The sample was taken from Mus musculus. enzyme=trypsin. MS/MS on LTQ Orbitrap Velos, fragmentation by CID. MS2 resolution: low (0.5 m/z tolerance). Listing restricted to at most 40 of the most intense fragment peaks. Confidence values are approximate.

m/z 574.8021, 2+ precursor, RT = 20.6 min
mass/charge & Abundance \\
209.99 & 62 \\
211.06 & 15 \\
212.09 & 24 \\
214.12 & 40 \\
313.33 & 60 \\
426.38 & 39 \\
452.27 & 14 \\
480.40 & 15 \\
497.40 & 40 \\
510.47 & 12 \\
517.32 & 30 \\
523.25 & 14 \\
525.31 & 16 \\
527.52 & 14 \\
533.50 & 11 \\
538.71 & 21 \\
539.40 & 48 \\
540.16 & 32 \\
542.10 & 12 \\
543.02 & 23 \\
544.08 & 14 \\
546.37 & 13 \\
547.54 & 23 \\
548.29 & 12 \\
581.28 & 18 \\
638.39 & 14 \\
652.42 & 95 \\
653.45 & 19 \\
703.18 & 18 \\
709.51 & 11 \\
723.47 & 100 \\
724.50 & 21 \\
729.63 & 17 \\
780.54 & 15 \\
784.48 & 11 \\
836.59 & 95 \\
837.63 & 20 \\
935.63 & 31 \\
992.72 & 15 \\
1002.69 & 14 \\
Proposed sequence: (cam)-VGVLAASM(ox)EAK
Confidence in the match: 0.70
Competing matches: anything else (0.30)
Measured neutral mass: 1147.590 Da
Interpreted peaks: y7 (723.47); y8 (836.59); y6 (652.42); b3 (313.33); b2 (214.12); b5 (497.40); b4 (426.38); y9 (935.63); y7 iso1 (724.50); y8 iso1 (837.63); y6 iso1 (653.45); y5 (581.28); y10 (992.72); b10 (1002.69); b8-H2O (784.48)